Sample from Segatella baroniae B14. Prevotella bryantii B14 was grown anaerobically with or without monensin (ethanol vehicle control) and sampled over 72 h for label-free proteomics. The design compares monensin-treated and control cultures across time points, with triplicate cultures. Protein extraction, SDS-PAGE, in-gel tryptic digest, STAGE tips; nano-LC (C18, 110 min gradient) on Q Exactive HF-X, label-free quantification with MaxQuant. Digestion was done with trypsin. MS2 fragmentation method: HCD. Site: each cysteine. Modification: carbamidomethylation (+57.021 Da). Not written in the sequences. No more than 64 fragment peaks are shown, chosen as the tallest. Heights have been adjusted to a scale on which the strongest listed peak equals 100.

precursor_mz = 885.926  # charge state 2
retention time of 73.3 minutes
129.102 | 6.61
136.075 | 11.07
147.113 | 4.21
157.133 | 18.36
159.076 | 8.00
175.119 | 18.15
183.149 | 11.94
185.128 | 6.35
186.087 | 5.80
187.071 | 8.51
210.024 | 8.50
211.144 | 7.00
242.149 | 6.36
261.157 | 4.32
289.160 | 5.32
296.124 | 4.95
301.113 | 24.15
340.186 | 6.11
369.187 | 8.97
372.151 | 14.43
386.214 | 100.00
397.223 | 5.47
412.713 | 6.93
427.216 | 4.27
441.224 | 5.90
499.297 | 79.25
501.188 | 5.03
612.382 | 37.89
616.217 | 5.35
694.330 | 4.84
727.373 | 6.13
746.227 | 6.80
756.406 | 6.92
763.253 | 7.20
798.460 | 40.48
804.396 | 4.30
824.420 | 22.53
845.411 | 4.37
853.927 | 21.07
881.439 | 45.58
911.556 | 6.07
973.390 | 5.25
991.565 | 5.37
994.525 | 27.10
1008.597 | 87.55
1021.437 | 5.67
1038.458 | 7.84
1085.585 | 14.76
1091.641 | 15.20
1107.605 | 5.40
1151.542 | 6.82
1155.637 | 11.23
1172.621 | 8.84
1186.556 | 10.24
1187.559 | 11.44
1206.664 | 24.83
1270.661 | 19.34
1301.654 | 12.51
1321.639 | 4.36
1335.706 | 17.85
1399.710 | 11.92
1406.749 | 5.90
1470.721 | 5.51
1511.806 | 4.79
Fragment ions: 159.076 = a2, 175.119 = y1, 183.149 = int. PL-28, 186.087 = int. AN, 187.071 = b2, 211.144 = int. PL, 289.160 = y2, 301.113 = b3, 369.187 = y3-17, 372.151 = b4, 386.214 = y3, 397.223 = int. PLW, 499.297 = y4, 501.188 = b5, 612.382 = y5, 616.217 = b6, 746.227 = b7-17, 763.253 = b7, 798.460 = y6, 853.927 = precursor-64^2, 911.556 = y7, 973.390 = b9, 991.565 = y8-17, 1008.597 = y8, 1091.641 = y9-64, 1155.637 = y9, 1206.664 = y10-64, 1270.661 = y10, 1321.639 = b12-64, 1335.706 = y11-64, 1399.710 = y11, 1470.721 = y12
Proposed sequence: DANAEDM(ox)PLWILPNR, probability 0.99
Mods: oxidation on M7 | Calculated monoisotopic mass: 1769.8407 Da | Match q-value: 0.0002 | Measured neutral mass: 1769.837 Da | Order taken from the database: D1-A2